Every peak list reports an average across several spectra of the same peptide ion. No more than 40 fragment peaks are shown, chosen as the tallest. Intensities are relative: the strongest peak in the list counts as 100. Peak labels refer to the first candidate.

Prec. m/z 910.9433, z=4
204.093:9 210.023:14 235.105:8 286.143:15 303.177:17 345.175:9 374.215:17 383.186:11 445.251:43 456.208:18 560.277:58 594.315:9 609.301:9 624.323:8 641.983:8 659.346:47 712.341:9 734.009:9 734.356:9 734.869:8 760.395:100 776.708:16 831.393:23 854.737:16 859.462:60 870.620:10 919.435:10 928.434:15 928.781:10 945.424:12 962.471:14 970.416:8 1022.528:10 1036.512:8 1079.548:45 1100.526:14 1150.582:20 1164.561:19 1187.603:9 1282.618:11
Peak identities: y(3) = 303.177, y(4) = 374.215, y(5) = 445.251, y(6) = 560.277, y(7) = 659.346, y(8) = 760.395, y(9) = 859.462, y(10) = 1022.528, y(11) = 1079.548, y(12) = 1150.582, b(3) = 345.175, b(8) = 945.424, b(13)++ = 734.869, b(18)++ = 962.471, b(18)+++ = 641.983, b(20)++ = 1100.526, b(21)++ = 1164.561, b(21)+++ = 776.708, b(23)+++ = 854.737, internal-YA = 235.105, internal-VDA = 286.143, internal-PSGVD = 456.208
Ranking: {"SKEDDRVDKLPGQPSGVDFEQYAGYVTVDAAAGR": "90%"}
PTMs: none
Order not shown by the fragments: S1-E3, D4-D8, K9-Q13, P14-D18, F19-E20, A32-R34

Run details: Source species: Zea mays. Fragmented using CID.